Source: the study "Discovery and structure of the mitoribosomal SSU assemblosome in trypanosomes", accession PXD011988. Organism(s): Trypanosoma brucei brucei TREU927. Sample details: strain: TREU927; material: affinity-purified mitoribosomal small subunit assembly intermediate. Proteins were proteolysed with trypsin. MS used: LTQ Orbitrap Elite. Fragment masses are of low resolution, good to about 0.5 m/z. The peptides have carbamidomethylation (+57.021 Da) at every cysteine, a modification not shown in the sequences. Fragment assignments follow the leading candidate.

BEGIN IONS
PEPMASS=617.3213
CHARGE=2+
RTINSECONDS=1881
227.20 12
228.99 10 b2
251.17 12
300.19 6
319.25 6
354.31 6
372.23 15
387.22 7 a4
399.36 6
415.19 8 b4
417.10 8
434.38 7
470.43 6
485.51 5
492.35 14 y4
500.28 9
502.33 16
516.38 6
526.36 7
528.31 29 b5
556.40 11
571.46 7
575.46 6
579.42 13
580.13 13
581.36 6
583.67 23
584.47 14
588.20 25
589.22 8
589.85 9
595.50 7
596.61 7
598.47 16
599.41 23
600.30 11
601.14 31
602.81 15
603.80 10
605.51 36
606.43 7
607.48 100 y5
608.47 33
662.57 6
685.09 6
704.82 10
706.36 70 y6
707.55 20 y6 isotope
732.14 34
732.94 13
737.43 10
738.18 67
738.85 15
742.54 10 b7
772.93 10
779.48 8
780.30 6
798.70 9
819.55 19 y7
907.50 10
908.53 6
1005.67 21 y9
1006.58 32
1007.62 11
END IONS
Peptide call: VEDAIVDPTFK (secure)
Formula: C56H88N12O19
Calculated monoisotopic mass: 1232.6289 Da
Share of listed intensity explained: 30%
Cleavages seen: 5 of 10
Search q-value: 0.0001
Protein: Trans-sialidase (Tb09.211.4510, Q38D60)
Organism: Trypanosoma brucei
Order not fixed by the main ion series: V1-E2, D3-A4, P8-K11